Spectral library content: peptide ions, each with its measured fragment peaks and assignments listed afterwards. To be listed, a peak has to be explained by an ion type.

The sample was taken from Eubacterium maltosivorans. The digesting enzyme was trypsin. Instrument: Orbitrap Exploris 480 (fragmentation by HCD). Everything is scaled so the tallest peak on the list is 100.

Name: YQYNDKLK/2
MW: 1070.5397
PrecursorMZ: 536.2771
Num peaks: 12
129.102 17 y1-H2O
130.086 13 y1-NH3
136.075 100 Imm-Y
147.113 8 y1
275.104 14 b2-NH3
292.129 31 b2
388.291 16 y3
446.233 22 y7-NH3(2+)
617.364 15 y5
780.423 92 y6
891.454 27 y7-NH3
908.484 12 y7
Estimated probability: 99%

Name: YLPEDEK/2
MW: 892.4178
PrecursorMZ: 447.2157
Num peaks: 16
129.102 4 y1-H2O
136.076 76 Imm-Y
147.113 6 y1
227.103 7 int. PE
249.159 68 a2
258.144 9 y2-H2O
276.156 10 y2
277.155 9 b2
309.142 15 y5(2+)
342.129 17 int. PED
391.184 11 y3
471.172 13 int. PEDE
502.216 4 y4-H2O
520.223 6 y4
599.270 6 y5-H2O
617.276 100 y5
Estimated probability: 99%

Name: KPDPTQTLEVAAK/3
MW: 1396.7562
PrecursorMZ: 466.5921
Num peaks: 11
101.072 44 Imm-Q
129.102 72 y1-H2O
261.138 31 b5-H2O(2+)
289.189 58 y3
341.180 35 b3
388.256 47 y4
517.299 100 y5
521.275 46 b5-H2O
539.281 60 b5
630.383 79 y6
731.434 45 y7
Estimated probability: 99%

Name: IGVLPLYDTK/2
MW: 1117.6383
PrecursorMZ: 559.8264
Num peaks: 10
129.102 62 y1-H2O
136.076 17 Imm-Y
171.112 31 b2
248.160 17 y2
270.180 54 b3
368.698 14 y6(2+)
489.233 17 int. PLYD
736.387 100 y6
849.466 28 y7
1005.558 24 y9
Estimated probability: 99%